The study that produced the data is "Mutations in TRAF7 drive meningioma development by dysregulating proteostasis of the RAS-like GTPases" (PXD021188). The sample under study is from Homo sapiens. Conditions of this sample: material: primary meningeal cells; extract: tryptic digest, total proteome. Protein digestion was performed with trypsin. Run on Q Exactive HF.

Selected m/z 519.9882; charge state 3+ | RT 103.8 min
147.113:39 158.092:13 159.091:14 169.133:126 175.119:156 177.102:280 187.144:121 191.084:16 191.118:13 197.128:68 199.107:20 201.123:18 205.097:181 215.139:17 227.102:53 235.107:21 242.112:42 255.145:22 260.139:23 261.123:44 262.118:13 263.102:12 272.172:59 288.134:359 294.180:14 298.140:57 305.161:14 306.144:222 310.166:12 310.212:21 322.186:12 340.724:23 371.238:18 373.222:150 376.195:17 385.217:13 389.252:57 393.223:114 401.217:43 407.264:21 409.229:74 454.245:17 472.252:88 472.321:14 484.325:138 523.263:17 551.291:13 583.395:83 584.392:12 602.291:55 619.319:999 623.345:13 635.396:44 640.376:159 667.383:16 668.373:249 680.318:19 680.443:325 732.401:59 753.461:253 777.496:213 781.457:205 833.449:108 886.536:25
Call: RVESPVLPPVLVPR
Est. probability: 0.99
Elemental formula: C72H124N20O18
Precursor error: +1.6 ppm
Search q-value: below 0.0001
Matched peaks: y(1)-NH3 at 158.092 | y(1) at 175.119 | y(2)-NH3 at 255.145 | y(2) at 272.172 | internal PPV at 294.180 | internal PVL at 310.212 | y(6)²⁺ at 340.724 | y(3) at 371.238 | b(3) at 385.217 | y(7)²⁺ at 389.252 | internal PVLP at 407.264 | b(4)-H2O at 454.245 | b(4) at 472.252 | y(4) at 484.325 | b(5)-H2O at 551.291 | y(5) at 583.395 | a(6) at 640.376 | b(6) at 668.373 | y(6) at 680.443 | a(7) at 753.461 | y(7) at 777.496 | b(7) at 781.457